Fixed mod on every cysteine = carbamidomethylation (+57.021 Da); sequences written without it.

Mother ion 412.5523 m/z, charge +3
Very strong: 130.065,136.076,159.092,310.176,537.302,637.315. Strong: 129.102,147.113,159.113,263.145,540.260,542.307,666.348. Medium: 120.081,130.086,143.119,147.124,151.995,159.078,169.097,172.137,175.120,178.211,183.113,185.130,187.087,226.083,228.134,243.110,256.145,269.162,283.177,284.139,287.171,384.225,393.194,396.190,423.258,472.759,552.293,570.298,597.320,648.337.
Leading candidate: KGTPWEGGLYK 0.99
Share of listed intensity explained: 64% | From protein: SFRICE_003562 (LOC118268950, A0A2H1VQQ8) | Protein positions: 49-59 | Neutral mass: 1234.635 Da | Order not fixed by the main ion series: K1-T3
Peak labels:
129.102  y1-H2O
130.086  y1-NH3
136.076  immonium Y
147.113  y1
159.092  immonium W
169.097  b2-NH3
228.134  int GGL
256.145  int PW-CO
269.162  b3-H2O
284.139  int PW
287.171  b3
310.176  y2
384.225  b4
423.258  y3
537.302  y5
542.307  a5
552.293  b5-H2O
570.298  b5
648.337  y6-H2O
666.348  y6

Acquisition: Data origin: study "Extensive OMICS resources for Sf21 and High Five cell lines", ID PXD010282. Organisms in this study: Spodoptera frugiperda and Trichoplusia ni. Conditions of this sample: strain: High Five; material: cells; extract: tryptic peptides, high pH reversed-phase prefractionated; method: MaxQuant Andromeda peak list, HCD FTMS. Peptides were produced with trypsin as the protease. These are deconvoluted peaks, so an ion of higher charge, the precursor included, can appear at its 1+ m/z.